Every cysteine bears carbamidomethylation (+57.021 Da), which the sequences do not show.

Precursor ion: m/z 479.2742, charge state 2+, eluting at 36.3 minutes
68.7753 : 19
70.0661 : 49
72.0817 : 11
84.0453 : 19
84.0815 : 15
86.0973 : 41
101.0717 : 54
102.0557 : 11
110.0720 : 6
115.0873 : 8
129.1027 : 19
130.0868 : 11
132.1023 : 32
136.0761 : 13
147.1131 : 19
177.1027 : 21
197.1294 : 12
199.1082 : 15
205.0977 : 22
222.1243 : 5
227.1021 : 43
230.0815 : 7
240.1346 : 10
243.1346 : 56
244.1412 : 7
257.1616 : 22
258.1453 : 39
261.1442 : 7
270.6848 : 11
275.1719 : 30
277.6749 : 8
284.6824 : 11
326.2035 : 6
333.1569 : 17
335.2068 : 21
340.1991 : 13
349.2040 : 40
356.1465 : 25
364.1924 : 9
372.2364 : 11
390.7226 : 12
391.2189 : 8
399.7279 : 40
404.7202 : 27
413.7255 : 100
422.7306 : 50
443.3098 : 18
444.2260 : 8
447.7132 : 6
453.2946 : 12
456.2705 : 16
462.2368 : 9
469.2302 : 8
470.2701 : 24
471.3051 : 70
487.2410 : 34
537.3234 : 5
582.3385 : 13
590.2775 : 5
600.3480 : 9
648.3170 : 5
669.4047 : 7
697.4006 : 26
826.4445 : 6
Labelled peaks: y1 = 132.1023, y2 = 261.1442, y4 = 487.2410, b2 = 244.1412, b3 = 372.2364, b4 = 471.3051, b5++ = 284.6824, b6 = 697.4006, b6++ = 349.2040, b7 = 826.4445, b7++ = 413.7255, y2-H2O = 243.1346, y4-H2O = 469.2302, b4-H2O = 453.2946, b6-H2O++ = 340.1991, b7-H2O++ = 404.7202, a4 = 443.3098, a6 = 669.4047, p-H2O++ = 470.2701, internal VP = 197.1294, internal PE-CO = 199.1082, internal PE = 227.1021, internal PEE = 356.1465, imm P = 70.0661, imm V = 72.0817, imm E-H2O = 84.0453, imm K-NH3 = 84.0815, imm L/I = 86.0973, imm E = 102.0557
Plausible peptides: {"SRKVPEEL": "confident, 99%"}
Modified residues: none
Chemical formula: C41H72N12O14
Monoisotopic mass: 956.5291 Da
Mass error: +5.0 ppm
Share of listed intensity explained: 57%
Bonds covered: 6 of 7
Residues the ladder does not order: S1-R2

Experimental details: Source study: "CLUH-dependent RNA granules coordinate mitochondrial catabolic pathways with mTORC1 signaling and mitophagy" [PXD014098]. Origin (species): Mus musculus. Conditions of this sample: material: primary hepatocytes; genotype: liver-specific Cluh knockout. enzyme=trypsin. Instrument and fragmentation method: Q Exactive, HCD.